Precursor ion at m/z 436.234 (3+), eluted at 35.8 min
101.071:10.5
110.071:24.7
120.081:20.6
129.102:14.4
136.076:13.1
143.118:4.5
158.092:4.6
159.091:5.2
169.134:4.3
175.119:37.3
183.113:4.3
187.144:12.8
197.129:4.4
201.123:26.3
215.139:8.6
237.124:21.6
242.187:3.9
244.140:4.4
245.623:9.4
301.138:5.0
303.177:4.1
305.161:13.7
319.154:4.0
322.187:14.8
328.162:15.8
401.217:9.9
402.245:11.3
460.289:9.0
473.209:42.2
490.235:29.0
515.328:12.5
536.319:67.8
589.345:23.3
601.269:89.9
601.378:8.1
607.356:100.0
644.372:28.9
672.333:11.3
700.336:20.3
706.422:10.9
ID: SRNDQVATLFR 0.99
Mods: none
Formula: C55H91N19O18
Cleavages seen: 7 of 10
Labelled peaks: 101.071 [immonium Q], 120.081 [immonium F], 158.092 [y1-NH3], 175.119 [y1], 187.144 [TL-CO internal], 197.129 [TL-H2O internal], 215.139 [TL internal], 244.140 [b2], 301.138 [b5^2], 305.161 [y2-NH3], 322.187 [y2], 473.209 [b4], 536.319 [y4], 589.345 [y5-H2O], 601.269 [b5], 607.356 [y5], 700.336 [b6], 706.422 [y6]

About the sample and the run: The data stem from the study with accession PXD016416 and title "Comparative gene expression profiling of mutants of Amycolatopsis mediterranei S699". The sample was sourced from Amycolatopsis mediterranei S699. Sample details: material: cells. Proteins were cut into peptides with trypsin. Mass spectrometer used: Q Exactive.